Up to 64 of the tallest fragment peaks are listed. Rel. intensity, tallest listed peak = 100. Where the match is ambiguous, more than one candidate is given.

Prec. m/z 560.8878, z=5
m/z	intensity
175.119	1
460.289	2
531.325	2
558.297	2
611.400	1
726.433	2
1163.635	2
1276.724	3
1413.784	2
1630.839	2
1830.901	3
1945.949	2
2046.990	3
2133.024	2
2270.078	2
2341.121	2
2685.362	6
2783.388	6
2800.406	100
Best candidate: DGTRKPVTDAENCHLARGPNHAVVSR
Match confidence: very strong, 99%
Molecular formula: C115H190N42O38S
Bond coverage: 13 of 25
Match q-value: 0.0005
Protein: Serotransferrin (TF, Q29443)
Residues whose order the peaks leave open: G2-K5, P6-V7, A10-E11, N12-C13, A16-N20, V23-S25
Peak annotations: 175.12 -> y1; 460.29 -> y4; 531.33 -> y5; 558.30 -> b5; 1163.64 -> y11; 1276.72 -> y12; 1413.78 -> y13; 1630.84 -> y15; 1830.90 -> y17; 1945.95 -> y18; 2046.99 -> y19; 2133.02 -> b20; 2270.08 -> b21; 2341.12 -> b22; 2685.36 -> y25; 2800.41 -> parent

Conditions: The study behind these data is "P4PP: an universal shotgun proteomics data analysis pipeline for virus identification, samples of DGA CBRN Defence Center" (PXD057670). A shotgun proteomics data analysis pipeline and database were developed to identify human-infectious virus species from proteomic data. For evaluation, supernatants of Vero cell cultures infected with three Togaviridae (Rio Negro, Sindbis and Pixuna virus) and a negative sample were analysed. Experimental condition: strain: Vero; material: cell culture supernatant; extract: SP3 bead-based trypsin digest. Digestion was done with trypsin. Recorded on Q Exactive.